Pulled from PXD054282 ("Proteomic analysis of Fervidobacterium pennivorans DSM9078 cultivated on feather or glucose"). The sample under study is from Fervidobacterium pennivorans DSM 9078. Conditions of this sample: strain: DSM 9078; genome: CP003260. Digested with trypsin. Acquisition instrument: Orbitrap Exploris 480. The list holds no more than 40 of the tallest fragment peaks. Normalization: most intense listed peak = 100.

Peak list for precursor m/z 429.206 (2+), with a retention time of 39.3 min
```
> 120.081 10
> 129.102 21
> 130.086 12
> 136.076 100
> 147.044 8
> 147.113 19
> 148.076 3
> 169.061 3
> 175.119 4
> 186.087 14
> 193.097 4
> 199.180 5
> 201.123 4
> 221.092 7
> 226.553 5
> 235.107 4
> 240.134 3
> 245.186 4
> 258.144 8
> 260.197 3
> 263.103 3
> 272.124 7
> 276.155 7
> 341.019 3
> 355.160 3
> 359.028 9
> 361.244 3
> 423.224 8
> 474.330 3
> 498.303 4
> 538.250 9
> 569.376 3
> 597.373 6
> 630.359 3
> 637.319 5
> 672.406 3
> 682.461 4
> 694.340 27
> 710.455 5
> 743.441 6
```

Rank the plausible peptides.
YGVDFEK
Conf.: confident, 99%

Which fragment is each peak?
136.076	Imm-Y
694.340	y6
129.102	y1-18
147.113	y1
130.086	y1-17
120.081	Imm-F
538.250	y4
423.224	y3
258.144	y2-18
276.155	y2
221.092	b2
272.124	int GVD
637.319	y5
193.097	a2
235.107	int DF-28
263.103	int DF

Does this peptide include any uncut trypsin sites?
Count: 0.

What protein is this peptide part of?
PDZ domain-containing protein (Ferpe_1159, H9UCL5), residues 331 to 337.